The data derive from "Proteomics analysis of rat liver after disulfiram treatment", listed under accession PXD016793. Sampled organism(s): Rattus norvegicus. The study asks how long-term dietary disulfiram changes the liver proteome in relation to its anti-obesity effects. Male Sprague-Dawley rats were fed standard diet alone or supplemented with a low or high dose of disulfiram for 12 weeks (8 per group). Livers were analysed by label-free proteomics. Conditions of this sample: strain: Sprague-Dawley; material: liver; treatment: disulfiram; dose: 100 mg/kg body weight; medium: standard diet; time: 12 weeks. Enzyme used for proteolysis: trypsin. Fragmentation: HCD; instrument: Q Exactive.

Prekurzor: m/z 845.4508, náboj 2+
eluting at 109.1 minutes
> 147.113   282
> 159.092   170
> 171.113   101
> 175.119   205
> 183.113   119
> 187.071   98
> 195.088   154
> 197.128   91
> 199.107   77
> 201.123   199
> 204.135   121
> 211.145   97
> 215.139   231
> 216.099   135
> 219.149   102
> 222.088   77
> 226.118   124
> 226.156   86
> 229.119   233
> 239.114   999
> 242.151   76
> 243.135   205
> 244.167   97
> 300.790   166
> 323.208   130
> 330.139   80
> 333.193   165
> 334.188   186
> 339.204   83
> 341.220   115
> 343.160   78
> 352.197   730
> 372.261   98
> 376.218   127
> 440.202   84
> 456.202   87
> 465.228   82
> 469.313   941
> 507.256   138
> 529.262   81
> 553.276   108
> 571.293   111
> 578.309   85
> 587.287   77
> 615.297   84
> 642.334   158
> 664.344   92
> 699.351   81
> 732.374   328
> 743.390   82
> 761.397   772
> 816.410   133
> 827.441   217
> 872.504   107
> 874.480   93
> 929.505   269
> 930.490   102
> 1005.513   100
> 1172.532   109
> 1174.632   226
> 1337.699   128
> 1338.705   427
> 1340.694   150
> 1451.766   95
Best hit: THLPVHMLPPSFWK
Reliability: 0.99
Also possible: none in contention
Mods: none | Theoretical neutral mass: 1688.8861 Da | Precursor error: +0.6 ppm | Intensity explained: 41% | Backbone bonds with an ion: 8 of 13 | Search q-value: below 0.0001 | Measured neutral mass: 1688.887 Da | Order not shown by the fragments: T1-H2, P4-H6, P10-F12
Fragment annotation:
> 147.113   282 <y1>
> 159.092   170 <imm. W>
> 171.113   101 <unassigned>
> 175.119   205 <unassigned>
> 183.113   119 <unassigned>
> 187.071   98 <unassigned>
> 195.088   154 <unassigned>
> 197.128   91 <unassigned>
> 199.107   77 <unassigned>
> 201.123   199 <unassigned>
> 204.135   121 <unassigned>
> 211.145   97 <unassigned>
> 215.139   231 <unassigned>
> 216.099   135 <unassigned>
> 219.149   102 <unassigned>
> 222.088   77 <unassigned>
> 226.118   124 <unassigned>
> 226.156   86 <unassigned>
> 229.119   233 <unassigned>
> 239.114   999 <b2>
> 242.151   76 <unassigned>
> 243.135   205 <unassigned>
> 244.167   97 <unassigned>
> 300.790   166 <unassigned>
> 323.208   130 <unassigned>
> 330.139   80 <unassigned>
> 333.193   165 <y2>
> 334.188   186 <b3-H2O>
> 339.204   83 <unassigned>
> 341.220   115 <unassigned>
> 343.160   78 <unassigned>
> 352.197   730 <b3>
> 372.261   98 <unassigned>
> 376.218   127 <unassigned>
> 440.202   84 <unassigned>
> 456.202   87 <unassigned>
> 465.228   82 <internal PVHM>
> 469.313   941 <unassigned>
> 507.256   138 <unassigned>
> 529.262   81 <unassigned>
> 553.276   108 <unassigned>
> 571.293   111 <unassigned>
> 578.309   85 <internal PVHML>
> 587.287   77 <unassigned>
> 615.297   84 <unassigned>
> 642.334   158 <unassigned>
> 664.344   92 <y5>
> 699.351   81 <unassigned>
> 732.374   328 <unassigned>
> 743.390   82 <y6-H2O>
> 761.397   772 <y6>
> 816.410   133 <b7>
> 827.441   217 <unassigned>
> 872.504   107 <unassigned>
> 874.480   93 <y7>
> 929.505   269 <b8>
> 930.490   102 <unassigned>
> 1005.513   100 <y8>
> 1172.532   109 <unassigned>
> 1174.632   226 <unassigned>
> 1337.699   128 <unassigned>
> 1338.705   427 <y11>
> 1340.694   150 <unassigned>
> 1451.766   95 <y12>